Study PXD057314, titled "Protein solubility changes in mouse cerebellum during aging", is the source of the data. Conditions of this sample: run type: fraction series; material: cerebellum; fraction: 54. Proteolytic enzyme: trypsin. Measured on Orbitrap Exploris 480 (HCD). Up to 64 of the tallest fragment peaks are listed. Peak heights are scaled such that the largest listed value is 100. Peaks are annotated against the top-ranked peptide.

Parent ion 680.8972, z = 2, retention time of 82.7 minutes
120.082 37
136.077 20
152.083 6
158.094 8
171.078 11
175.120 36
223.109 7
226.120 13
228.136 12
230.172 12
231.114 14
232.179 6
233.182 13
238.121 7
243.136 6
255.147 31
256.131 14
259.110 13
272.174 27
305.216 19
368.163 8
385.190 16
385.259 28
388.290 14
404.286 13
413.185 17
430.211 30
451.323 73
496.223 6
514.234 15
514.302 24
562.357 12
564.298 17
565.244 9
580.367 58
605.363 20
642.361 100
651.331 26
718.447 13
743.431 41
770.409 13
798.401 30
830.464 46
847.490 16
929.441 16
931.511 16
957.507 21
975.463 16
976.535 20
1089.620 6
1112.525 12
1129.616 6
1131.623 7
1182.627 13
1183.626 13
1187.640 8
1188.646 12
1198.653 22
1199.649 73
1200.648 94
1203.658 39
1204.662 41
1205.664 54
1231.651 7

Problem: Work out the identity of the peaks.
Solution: 158.094 = y1-NH3; 175.120 = y1; 255.147 = y2-NH3; 272.174 = y2; 305.216 = whole tag; 385.259 = y3; 404.286 = b1; 514.302 = y4; 605.363 = b3; 718.447 = b4; 830.464 = b5-NH3; 847.490 = b5; 957.507 = y8; 976.535 = b6; 1089.620 = b7

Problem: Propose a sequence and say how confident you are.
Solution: [+304.2071]-VSNLEELPR
Confidence in the match: 0.99